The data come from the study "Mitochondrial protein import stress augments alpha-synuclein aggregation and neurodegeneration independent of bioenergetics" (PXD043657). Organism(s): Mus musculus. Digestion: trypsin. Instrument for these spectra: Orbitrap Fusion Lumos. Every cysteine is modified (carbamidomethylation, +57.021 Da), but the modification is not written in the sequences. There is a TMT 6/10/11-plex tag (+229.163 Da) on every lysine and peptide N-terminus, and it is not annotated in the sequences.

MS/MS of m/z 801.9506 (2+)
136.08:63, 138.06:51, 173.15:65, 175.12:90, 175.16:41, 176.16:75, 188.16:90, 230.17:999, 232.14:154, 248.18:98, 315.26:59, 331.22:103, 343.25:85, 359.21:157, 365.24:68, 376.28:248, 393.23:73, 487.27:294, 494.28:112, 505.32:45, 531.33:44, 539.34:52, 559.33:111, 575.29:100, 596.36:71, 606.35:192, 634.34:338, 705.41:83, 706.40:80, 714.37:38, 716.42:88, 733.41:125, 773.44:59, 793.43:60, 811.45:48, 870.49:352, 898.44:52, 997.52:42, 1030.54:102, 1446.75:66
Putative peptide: EQFVPGPNEK [confident]
Mods: only the fixed ones
Mass error: +3.0 ppm
Bond coverage: 8 of 9
Source protein: Protein O-GlcNAcase (Oga, Q9EQQ9)
Position in protein: 536-545
Measured neutral mass: 1601.887 Da
Residues whose order the peaks leave open: P7-N8
Assigned peaks: 230.17: intact tag | 870.49: y6 | 634.34: b3 | 487.27: b2 | 376.28: y1 | 606.35: a3 | 359.21: b1 | 733.41: b4 | 331.22: a1 | 716.42: y4 | 705.41: a4 | 793.43: precursor-NH3++ | 773.44: y5 | 505.32: y2